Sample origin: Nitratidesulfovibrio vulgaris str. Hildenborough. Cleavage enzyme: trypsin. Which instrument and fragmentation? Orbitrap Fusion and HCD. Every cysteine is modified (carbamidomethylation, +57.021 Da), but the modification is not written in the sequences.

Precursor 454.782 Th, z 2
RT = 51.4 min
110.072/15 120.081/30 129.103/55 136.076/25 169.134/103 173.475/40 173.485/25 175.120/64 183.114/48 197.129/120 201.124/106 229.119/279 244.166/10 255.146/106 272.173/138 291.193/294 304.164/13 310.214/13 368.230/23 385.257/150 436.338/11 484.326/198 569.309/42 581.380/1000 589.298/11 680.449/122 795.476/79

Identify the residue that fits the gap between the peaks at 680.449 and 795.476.
A gap of 115.027 fits aspartate (D), residue mass 115.027.

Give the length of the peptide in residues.
It has 8 residues.

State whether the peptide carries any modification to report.
None to report.

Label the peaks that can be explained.
169.13,int(VP-CO)
175.12,y1
197.13,int(VP)
201.12,a2
229.12,b2
255.15,y2-NH3
272.17,y2
291.19,y5(2+)
310.21,int(PVI)
368.23,y3-NH3
385.26,y3
484.33,y4
581.38,y5
680.45,y6
795.48,y7

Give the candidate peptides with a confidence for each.
LDVPVIPR, 99%

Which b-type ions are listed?
b2.

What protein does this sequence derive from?
Serine O-acetyltransferase (cysE, Q72EB6), residues 177 to 184.

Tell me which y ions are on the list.
y1, y2, y3, y4, y5, y6 and y7.

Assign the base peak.
The identity of the m/z 581.380 peak is y5: the last 5 residues (PVIPR), charge 1+.